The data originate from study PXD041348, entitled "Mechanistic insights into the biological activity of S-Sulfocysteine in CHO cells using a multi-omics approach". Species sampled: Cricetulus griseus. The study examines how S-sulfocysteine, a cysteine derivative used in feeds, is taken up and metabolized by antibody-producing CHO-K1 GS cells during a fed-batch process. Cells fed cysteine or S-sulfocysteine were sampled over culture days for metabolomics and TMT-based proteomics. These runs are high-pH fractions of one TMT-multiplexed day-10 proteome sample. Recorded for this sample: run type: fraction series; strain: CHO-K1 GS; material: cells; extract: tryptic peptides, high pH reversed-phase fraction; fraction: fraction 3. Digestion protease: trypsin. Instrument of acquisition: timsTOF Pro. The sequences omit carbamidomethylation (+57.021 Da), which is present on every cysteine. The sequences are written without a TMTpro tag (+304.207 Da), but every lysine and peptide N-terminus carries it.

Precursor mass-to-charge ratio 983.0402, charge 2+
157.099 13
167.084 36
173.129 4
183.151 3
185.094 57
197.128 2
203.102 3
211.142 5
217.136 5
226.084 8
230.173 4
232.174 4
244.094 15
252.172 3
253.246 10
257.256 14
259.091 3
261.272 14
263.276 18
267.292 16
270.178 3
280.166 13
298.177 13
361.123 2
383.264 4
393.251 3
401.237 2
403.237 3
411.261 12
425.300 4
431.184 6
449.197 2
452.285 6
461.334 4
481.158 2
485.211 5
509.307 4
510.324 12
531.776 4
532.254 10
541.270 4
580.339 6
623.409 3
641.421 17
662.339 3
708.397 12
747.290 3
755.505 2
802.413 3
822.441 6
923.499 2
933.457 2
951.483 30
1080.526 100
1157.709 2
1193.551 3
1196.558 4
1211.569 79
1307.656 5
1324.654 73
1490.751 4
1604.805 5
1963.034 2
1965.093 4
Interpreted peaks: 1080.526 b7, 1211.569 b8, 1324.654 b9, 951.483 b6, 641.421 y6, 244.094 internal-NE, 280.166 internal-LPS-H2O, 298.177 internal-LPS, 708.397 b4, 411.261 internal-LPSI, 510.324 internal-PSILV, 226.084 internal-NE-H2O, 822.441 b5, 452.285 b1, 580.339 b3, 211.142 internal-LP, 1604.805 b12-NH3, 509.307 b2, 1193.551 b8-H2O, 259.091 internal-EE, 623.409 y6-H2O
Candidate: FGAQNEEMLPSILVL (confident)
Chemical formula: C83[13C]7H146N18[15N]2O26S
Calculated monoisotopic mass: 1964.0613 Da
Intensity explained: 59%
Bond coverage: 9 of 14
Taxon: Cricetulus griseus
Termini: one end was not made by the enzyme